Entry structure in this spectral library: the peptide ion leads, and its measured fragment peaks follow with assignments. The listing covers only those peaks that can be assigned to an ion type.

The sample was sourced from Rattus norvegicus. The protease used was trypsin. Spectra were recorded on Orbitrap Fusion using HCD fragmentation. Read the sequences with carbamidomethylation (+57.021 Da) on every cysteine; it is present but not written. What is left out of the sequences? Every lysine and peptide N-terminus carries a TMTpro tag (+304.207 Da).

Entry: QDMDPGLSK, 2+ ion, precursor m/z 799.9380
305.215 255 tag ion
405.278 62 a1
433.273 193 b1
451.320 259 y1
538.352 241 y2
548.300 307 b2
651.436 73 y3
679.341 115 b3
708.457 73 y4
787.499 36 y5-18
794.367 857 b4
805.510 999 y5
920.535 47 y6
948.442 66 b6
1051.575 45 y7
1061.526 68 b7
1166.599 41 y8
Confidence: secure, 99%

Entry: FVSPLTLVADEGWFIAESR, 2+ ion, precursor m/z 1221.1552
120.081 28 imm F
159.091 75 imm W
175.119 79 y1
215.139 30 internal LT
245.124 57 y2-17
262.151 275 y2
294.181 45 internal PLT-18
302.098 36 internal DEG
305.214 263 tag ion
312.191 71 internal PLT
391.193 43 y3
424.288 345 a1
452.283 999 b1
462.230 81 y4
523.356 132 a2
524.341 36 internal PLTLV
551.351 492 b2
575.315 70 y5
610.387 120 a3
620.372 38 b3-18
638.382 517 b3
722.382 43 y6
848.520 93 b5
908.463 36 y7
949.567 80 b6
965.483 204 y8
1062.651 80 b7
1094.524 338 y9
1095.527 348 y9 isotope
1161.718 57 b8
1162.717 62 b8 isotope
1280.589 84 y11
1281.589 113 y11 isotope
1379.662 55 y12
1803.923 35 y16
1890.943 34 y17
Confidence: secure, 99%

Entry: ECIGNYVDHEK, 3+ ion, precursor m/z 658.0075
136.076 999 imm Y
225.098 103 internal DH-28
253.093 214 internal DH
267.109 103 internal HE
305.214 333 tag ion
359.214 429 y3(2+)
406.262 104 a1
416.727 127 y4(2+)
434.257 525 b1
451.320 914 y1
562.352 83 y2-18
580.362 665 y2
594.287 721 b2
596.303 100 y7-17(2+)
679.376 108 a3
707.370 320 b3
717.420 485 y3
764.391 271 b4
832.447 426 y4
878.434 686 b5
931.515 125 y5
1013.503 99 a6
1041.496 246 b6
1255.591 240 b8
Confidence: secure, 99%

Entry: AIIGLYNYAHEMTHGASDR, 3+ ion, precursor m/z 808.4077
136.076 999 imm Y
158.093 92 y1-17
175.119 558 y1
209.103 71 internal AH
239.114 110 internal TH
250.119 79 internal YN-28
267.109 165 internal HE
278.114 252 internal YN
305.215 296 tag ion
348.257 144 a1
349.151 75 internal NYA
376.252 456 b1
377.178 59 y3
489.336 535 b2
502.217 92 y9(2+)
505.236 260 y5
561.740 66 y10-18(2+)
570.746 257 y10(2+)
602.420 367 b3
642.296 280 y6
659.441 915 b4
710.901 87 b10(2+)
743.343 325 y7
744.529 140 a5
772.525 820 b5
775.419 60 b11(2+)
874.383 504 y8
935.588 194 b6
985.414 65 y9-18
1003.426 550 y9
1049.631 314 b7
1122.478 62 y10-18
1140.484 525 y10
1211.522 326 y11
1212.692 111 b8
1283.730 125 b9
1374.583 116 y12
1488.629 78 y13
1651.691 73 y14
1821.799 61 y16
Confidence: secure, 99%

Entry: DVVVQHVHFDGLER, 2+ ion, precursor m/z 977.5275
175.119 433 y1
305.215 362 tag ion
420.242 584 b1
428.213 170 y7-18(2+)
474.267 999 y4
519.309 282 b2
618.378 520 b3
717.445 145 b4
845.504 302 b5
982.565 127 b6
Confidence: secure, 99%

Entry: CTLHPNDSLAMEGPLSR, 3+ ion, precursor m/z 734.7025
158.092 133 y1-17
175.119 549 y1
305.214 325 tag ion
327.130 378 internal PND
408.721 144 b4(2+)
414.162 189 internal PNDS
465.245 265 b1
529.309 725 y5
538.298 155 a2
566.293 732 b2
571.782 174 b7(2+)
651.382 344 a3
658.352 460 y6
661.366 145 b3-18
679.376 999 b3
788.441 305 a4
789.392 279 y7
816.436 360 b4
860.429 440 y8
973.513 187 y9
1060.546 359 y10
1175.574 162 y11
1176.576 193 y11 isotope
1289.616 212 y12
1290.617 241 y12 isotope
1386.668 525 y13
1387.671 562 y13 isotope
Confidence: secure, 99%